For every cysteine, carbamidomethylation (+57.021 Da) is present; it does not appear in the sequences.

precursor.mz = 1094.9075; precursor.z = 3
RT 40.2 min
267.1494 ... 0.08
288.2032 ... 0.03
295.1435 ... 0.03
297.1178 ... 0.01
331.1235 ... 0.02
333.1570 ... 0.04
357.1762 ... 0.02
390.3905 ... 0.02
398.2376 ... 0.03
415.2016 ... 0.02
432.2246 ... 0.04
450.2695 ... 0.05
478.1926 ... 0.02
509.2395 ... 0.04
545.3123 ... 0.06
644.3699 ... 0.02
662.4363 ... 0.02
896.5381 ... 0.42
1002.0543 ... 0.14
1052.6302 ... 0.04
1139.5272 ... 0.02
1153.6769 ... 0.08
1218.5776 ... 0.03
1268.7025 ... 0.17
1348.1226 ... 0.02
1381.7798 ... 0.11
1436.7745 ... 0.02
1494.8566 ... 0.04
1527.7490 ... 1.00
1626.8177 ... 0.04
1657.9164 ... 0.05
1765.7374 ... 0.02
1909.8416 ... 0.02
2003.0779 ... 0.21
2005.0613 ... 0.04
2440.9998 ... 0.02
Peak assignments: y4+ (450.27), y6+ (662.44), y8+ (896.54), y10+ (1052.63), y11+ (1153.68), y12+ (1268.70), y13+ (1381.78), y14+ (1494.86), y15+ (1657.92), y18+ (2003.08), y18++ (1002.05), b2+ (295.14), a2+ (267.15), int(TND) (331.12), int(LEN) (357.18), int(FTND) (478.19), int(PTFY) (509.24)
Proposed sequence: FFTNDSVLENIPTFYLIDTGVPHLVGFVK, 90%
PTMs: none; Calculated monoisotopic mass: 3281.7013 Da; Matched intensity: 50%; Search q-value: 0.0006; Protein match: Diaminopimelate epimerase (dapF, A0AAE7PEJ7); Location: 130-158; Measured neutral mass: 3281.701 Da; Residues the ladder does not order: T3-I11, P12-F14, G20-V21, P22-H23, L24-V25, G26-K29

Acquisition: Conditions of this sample: organism: Helicobacter pylori. The sample was digested using trypsin.